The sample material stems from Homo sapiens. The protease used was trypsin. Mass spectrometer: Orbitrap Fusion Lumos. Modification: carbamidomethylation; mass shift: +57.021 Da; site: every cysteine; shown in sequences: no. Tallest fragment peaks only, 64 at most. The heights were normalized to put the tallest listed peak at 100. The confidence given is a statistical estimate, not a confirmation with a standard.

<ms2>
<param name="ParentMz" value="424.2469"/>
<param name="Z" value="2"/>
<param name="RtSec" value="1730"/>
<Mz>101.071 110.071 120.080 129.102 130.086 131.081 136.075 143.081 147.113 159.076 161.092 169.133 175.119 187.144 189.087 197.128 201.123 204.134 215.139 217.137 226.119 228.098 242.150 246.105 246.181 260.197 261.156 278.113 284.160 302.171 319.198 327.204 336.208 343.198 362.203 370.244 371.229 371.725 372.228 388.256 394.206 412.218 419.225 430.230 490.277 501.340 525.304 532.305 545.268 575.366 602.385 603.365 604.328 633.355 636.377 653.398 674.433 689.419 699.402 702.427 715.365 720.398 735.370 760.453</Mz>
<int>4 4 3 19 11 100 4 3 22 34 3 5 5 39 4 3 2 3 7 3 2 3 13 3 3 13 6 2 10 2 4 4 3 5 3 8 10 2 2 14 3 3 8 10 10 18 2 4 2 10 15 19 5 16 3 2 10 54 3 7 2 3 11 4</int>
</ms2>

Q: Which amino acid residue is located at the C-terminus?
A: Lysine (K)

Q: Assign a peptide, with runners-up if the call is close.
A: SASTIQLK
Match probability: 0.99

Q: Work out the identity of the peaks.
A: 147.11 -> y1; 260.20 -> y2; 388.26 -> y3; 501.34 -> y4; 602.39 -> y5; 689.42 -> y6; 760.45 -> y7; 159.08 -> b2; 246.11 -> b3; 129.10 -> y1-H2O; 130.09 -> y1-NH3; 370.24 -> y3-H2O; 371.23 -> y3-NH3; 336.21 -> y6-H2O 2+; 371.73 -> y7-H2O 2+; 228.10 -> b3-H2O; 131.08 -> a2; 161.09 -> int(ST-CO); 187.14 -> int(TI-CO); 189.09 -> int(ST); 197.13 -> int(TI-H2O); 215.14 -> int(TI); 242.15 -> int(IQ); 284.16 -> int(STI-H2O); 302.17 -> int(STI); 343.20 -> int(TIQ); 430.23 -> int(STIQ); 101.07 -> imm(Q)

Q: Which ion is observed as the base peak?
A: m/z 131.081 = a2; the first 2 residues (SA), charge 1+, minus CO.

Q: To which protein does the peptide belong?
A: Zinc transporter ZIP12 (SLC39A12, Q504Y0), residues 505 to 512.

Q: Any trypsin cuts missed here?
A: There are none.